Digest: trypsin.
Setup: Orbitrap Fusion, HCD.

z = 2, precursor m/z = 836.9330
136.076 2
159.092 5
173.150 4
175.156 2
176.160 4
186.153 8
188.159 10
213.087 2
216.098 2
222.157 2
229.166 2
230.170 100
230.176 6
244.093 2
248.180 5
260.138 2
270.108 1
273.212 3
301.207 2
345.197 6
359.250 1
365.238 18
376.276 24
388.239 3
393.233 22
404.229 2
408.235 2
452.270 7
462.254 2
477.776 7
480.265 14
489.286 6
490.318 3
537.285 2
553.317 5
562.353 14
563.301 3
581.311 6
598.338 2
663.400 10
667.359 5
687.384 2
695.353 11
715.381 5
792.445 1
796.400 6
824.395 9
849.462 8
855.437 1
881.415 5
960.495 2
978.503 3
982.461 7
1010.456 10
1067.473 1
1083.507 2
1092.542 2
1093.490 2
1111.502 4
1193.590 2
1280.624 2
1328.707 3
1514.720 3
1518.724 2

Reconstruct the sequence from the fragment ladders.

The precursor, m/z 836.9330 with charge state 2+, has neutral mass 1671.851 Da.

In the y series, reading runs from the C-terminus and begins at water plus a proton (19.018):
y1 376.276: +357.258 = K(+229.16)
y2 562.353: +186.077 = W
y3 663.400: +101.047 = T
y4 792.445: +129.045 = E
y5 849.462: +57.017 = G
y6 978.503: +129.041 = E
y7 1092.542: +114.039 = N
y8 1193.590: +101.048 = T
y9 1280.624: +87.034 = S
What remains between the final y ion and the whole peptide (MH+)? 392.23 = Y with the terminal +229.16

Take a proton (1.007) as the start and read the b series from the N-terminus:
b1 393.233: +392.226 = Y with the terminal +229.16
b2 480.265: +87.032 = S
b3 581.311: +101.046 = T
b4 695.353: +114.042 = N
b5 824.395: +129.042 = E
b6 881.415: +57.020 = G
b7 1010.456: +129.041 = E
b8 1111.502: +101.046 = T
Between the last b ion and the whole peptide (MH+ - H2O): 543.35 = possibly K(+229.16) + W

Peptide match (tmt)-YSTNEGETWK(tmt); calc. mass 1671.851 Da.

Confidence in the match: near certain, 99%
Explained peaks: 376.276 [y1]; 562.353 [y2]; 663.400 [y3]; 792.445 [y4]; 849.462 [y5]; 978.503 [y6]; 1092.542 [y7]; 1193.590 [y8]; 1280.624 [y9]; 393.233 [b1]; 480.265 [b2]; 581.311 [b3]; 695.353 [b4]; 824.395 [b5]; 881.415 [b6]; 1010.456 [b7]; 1111.502 [b8]; 359.250 [y1-17]; 960.495 [y6-18]; 462.254 [b2-18]; 563.301 [b3-18]; 1093.490 [b8-18]; 365.238 [a1]; 452.270 [a2]; 553.317 [a3]; 667.359 [a4]; 796.400 [a5]; 982.461 [a7]; 1083.507 [a8]; 216.098 [internal TN]; 244.093 [internal NE]; 136.076 [imm. Y]; 159.092 [imm. W]; 230.170 [tag ion]